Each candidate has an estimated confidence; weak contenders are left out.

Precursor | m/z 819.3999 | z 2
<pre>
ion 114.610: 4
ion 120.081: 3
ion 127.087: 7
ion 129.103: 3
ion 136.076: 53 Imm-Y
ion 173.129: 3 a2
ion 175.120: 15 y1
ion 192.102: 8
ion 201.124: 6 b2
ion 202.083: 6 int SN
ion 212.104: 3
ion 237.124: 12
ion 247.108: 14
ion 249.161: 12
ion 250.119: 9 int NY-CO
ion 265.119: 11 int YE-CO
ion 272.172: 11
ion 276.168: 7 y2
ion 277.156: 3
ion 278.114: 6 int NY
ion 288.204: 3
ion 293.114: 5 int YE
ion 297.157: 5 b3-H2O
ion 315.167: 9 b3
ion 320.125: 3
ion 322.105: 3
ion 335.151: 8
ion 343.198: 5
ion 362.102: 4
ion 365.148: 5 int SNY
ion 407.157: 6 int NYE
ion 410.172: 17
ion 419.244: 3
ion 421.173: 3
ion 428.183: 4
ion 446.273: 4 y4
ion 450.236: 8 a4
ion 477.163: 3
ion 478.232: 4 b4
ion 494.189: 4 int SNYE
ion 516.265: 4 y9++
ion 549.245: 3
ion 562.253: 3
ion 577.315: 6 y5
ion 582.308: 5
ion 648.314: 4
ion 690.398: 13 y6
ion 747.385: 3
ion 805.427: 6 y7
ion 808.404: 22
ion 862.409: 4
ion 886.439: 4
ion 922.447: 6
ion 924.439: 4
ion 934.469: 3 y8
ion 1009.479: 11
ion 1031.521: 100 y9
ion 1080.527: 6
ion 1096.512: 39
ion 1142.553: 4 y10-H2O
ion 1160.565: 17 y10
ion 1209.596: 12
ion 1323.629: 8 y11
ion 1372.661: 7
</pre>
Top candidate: LSNYEPEDIMAVTR
Est. probability: 99%
Calculated mass: 1636.7767 Da
Intensity explained: 55%
Cleavages seen: 11 of 13
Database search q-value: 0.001
Protein match: Small ribosomal subunit protein uS2 (rps2, Q6LZG2)
Position in protein: 60-73
Neutral mass: 1636.785 Da

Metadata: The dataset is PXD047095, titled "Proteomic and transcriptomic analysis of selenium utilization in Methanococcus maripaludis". Biological source: Methanococcus maripaludis. The study asks which genes and proteins of the methanogenic archaeon Methanococcus maripaludis respond to selenium supply. Five replicate cultures grown with selenite (culture 0) were serially passaged eight times in selenium-free medium (cultures 1 to 8), and the proteome and transcriptome of selenium-adequate and selenium-depleted cells were compared. Selenium sources and putative transporter mutants were further tested with a reporter strain. Sample conditions: strain: JJ (DSM 2067); genome: CP026606; material: cells; medium: McSe medium. Protease used: trypsin. Which instrument and fragmentation? Q Exactive and HCD.